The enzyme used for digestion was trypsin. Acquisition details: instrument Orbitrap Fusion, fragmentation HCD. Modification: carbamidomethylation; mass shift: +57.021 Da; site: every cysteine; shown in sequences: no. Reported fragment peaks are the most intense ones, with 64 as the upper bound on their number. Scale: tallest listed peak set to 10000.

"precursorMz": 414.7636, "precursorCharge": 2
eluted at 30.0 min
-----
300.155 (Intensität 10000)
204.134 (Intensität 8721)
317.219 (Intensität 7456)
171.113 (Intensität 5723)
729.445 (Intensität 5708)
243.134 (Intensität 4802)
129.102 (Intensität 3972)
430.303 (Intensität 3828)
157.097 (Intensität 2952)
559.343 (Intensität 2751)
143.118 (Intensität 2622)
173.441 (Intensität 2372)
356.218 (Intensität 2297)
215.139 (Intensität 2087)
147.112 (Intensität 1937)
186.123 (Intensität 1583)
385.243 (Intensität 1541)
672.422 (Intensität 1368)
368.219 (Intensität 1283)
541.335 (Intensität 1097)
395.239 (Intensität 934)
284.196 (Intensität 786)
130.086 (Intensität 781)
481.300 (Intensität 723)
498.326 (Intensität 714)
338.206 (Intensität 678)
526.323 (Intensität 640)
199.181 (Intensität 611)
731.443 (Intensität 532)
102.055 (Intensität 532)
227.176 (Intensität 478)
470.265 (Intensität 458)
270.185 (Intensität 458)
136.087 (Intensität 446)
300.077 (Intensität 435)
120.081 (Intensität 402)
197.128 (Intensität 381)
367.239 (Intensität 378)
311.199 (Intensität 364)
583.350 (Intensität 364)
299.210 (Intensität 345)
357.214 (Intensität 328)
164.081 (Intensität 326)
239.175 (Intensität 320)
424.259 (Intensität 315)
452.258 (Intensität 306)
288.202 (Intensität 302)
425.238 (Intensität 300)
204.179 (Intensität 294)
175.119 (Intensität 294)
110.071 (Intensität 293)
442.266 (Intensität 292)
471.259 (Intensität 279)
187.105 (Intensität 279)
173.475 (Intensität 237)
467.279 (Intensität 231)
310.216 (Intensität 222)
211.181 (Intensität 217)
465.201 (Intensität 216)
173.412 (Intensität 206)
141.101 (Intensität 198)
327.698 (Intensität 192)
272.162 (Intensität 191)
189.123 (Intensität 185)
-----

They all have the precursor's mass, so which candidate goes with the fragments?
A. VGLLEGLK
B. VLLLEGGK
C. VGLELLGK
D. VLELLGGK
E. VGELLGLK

C - VGLELLGK.

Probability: 99%
Fragment annotation: immonium E (102.055); a_2+ (129.102); y_1-NH3+ (130.086); int(GL-CO) (143.118); y_1+ (147.112); b_2+ (157.097); int(GL) (171.113); y_2-H2O+ (186.123); y_2-NH3+ (187.105); int(LL-CO) (199.181); y_2+ (204.134); int(LE-CO) (215.139); int(LL) (227.176); int(LE) (243.134); b_3+ (270.185); int(LLG) (284.196); y_3-H2O+ (299.210); int(GLE) (300.155); y_3+ (317.219); y_7-H2O++ (356.218); y_4+ (430.303); y_5-H2O+ (541.335); y_5+ (559.343); y_6+ (672.422); y_7+ (729.445)